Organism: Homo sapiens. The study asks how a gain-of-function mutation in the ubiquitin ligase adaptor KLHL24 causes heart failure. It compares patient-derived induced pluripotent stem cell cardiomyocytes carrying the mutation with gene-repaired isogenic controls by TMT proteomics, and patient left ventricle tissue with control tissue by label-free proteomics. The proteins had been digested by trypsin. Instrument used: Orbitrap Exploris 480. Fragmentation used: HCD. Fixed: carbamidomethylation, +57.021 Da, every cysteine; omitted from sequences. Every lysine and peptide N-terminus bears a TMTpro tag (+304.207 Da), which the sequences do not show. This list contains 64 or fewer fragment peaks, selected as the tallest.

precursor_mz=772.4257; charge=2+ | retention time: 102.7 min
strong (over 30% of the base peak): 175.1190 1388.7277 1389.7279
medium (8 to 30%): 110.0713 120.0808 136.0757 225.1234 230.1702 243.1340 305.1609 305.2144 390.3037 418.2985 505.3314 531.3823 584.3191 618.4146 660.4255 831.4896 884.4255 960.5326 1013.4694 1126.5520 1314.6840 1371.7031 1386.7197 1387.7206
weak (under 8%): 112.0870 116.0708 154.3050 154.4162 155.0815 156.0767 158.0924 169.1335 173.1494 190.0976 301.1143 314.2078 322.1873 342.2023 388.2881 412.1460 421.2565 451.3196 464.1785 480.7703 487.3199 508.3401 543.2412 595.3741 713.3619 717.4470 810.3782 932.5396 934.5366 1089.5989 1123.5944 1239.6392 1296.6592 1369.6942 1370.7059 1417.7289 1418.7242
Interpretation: LLEGNEYVFR
How sure: 0.99
Alternatives: -
Chemical formula: C65[13C]7H111N15[15N]2O20 | Matched intensity: 41% | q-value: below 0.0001 | Protein: Titin (TTN, Q8WZ42) | Organism: Homo sapiens | Observed mass: 1542.837 Da | Order not fixed by the main ion series: none
Assignments:
* 112.0870 = R-NH3 immonium
* 120.0808 = F immonium
* 136.0757 = Y immonium
* 158.0924 = y(1)-NH3
* 175.1190 = y(1)
* 301.1143 = EGN internal
* 305.1609 = y(2)-NH3
* 305.2144 = cleaved tag
* 322.1873 = y(2)
* 390.3037 = a(1)
* 418.2985 = b(1)
* 421.2565 = y(3)
* 464.1785 = GNEY internal
* 531.3823 = b(2)
* 584.3191 = y(4)
* 660.4255 = b(3)
* 713.3619 = y(5)
* 717.4470 = b(4)
* 810.3782 = y(6)-NH3
* 831.4896 = b(5)
* 884.4255 = y(7)
* 932.5396 = a(6)
* 960.5326 = b(6)
* 1013.4694 = y(8)
* 1123.5944 = b(7)
* 1126.5520 = y(9)